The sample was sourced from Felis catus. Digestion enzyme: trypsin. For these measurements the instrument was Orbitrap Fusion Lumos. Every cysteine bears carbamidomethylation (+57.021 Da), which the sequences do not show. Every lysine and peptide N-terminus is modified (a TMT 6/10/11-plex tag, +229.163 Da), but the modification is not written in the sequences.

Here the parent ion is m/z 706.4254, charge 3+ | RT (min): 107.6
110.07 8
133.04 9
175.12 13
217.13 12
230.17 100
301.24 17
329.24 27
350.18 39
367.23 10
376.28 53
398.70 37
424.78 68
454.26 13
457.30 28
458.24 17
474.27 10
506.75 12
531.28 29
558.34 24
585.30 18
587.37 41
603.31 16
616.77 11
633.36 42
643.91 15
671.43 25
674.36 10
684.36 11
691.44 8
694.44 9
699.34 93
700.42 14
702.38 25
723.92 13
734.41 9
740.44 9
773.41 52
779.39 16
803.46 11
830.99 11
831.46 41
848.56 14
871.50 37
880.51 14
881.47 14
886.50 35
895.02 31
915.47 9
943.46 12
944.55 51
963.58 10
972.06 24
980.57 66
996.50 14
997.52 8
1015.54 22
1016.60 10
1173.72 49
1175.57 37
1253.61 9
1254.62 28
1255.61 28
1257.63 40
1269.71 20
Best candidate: VQTLCLPLDKDK, probability 0.99
Mods: only the fixed ones
Elemental formula: C86[13C]12H168N19[15N]3O26S
Calculated mass: 2116.2534 Da
Share of listed intensity explained: 46%
From protein: Plasmalemma vesicle associated protein (PLVAP, A0ABI8A7S7)
Location: 220-231
Residues whose order the peaks leave open: P7-L8, K10-D11
Assignments: intact tag 230.17 | y3++ 424.78 | y1+ 376.28 | b6+ 944.55 | y6+ 1173.72 | y6++ 587.37 | b5+ 831.46 | b11++ 871.50 | y11-NH3++ 886.50 | y11++ 895.02 | b2+ 457.30 | b1+ 329.24 | b4+ 671.43 | b3+ 558.34 | b9+ 1269.71 | a1+ 301.24 | y7++ 643.91 | y3+ 848.56 | parent-H2O+++ 700.42 | y8++ 723.92 | a5+ 803.46 | y10++ 830.99 | y4+ 963.58 | imm. C(cam) 133.04
Probable co-eluting peptide: WDFTPCK, 2+, precursor 706.38. Ions: b2+ 531.28 | y3+ 633.36 | y4+ 734.41 | b4+ 779.39 | y5+ 881.47 | y6+ 996.50